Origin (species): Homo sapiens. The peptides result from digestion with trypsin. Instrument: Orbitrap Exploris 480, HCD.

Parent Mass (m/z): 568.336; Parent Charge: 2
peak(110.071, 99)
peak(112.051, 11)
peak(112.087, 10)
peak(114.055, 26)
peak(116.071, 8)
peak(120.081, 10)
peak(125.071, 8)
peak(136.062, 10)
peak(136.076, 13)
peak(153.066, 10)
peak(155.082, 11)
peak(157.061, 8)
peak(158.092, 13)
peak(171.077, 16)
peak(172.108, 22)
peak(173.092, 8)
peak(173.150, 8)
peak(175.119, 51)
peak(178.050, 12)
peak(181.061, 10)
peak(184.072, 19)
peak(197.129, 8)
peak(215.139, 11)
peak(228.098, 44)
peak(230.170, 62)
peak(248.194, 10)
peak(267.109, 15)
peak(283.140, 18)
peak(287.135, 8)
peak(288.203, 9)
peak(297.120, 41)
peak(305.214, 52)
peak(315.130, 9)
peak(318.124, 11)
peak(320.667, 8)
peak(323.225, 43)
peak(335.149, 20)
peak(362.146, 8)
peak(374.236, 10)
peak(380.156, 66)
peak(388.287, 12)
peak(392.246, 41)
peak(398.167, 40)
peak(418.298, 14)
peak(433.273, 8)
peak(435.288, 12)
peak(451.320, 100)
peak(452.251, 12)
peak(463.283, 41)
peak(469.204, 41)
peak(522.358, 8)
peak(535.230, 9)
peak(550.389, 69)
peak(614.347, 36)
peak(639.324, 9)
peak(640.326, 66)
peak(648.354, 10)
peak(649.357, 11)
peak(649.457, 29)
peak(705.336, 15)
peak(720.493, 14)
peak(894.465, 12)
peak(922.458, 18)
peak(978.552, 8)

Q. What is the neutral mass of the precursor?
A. With 1.00728 as the proton mass, (m/z − 1.00728) × 2 = 1134.657 Da.

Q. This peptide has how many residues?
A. Peptide length = 8 residues.

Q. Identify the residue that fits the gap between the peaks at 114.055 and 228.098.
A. Delta = 114.043; match: asparagine (N) (residue mass 114.043).

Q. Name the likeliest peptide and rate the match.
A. [+42.0106]-ANSTAVVK[+304.2071]
Certainty: 99%

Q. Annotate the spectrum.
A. y1 (451.320) | y2 (550.389) | y3 (649.457) | y4 (720.493) | b1 (114.055) | b2 (228.098) | b3 (315.130) | b3-H2O (297.120) | b4-H2O (398.167) | b5-H2O (469.204) | a3 (287.135) | cleaved tag (305.214)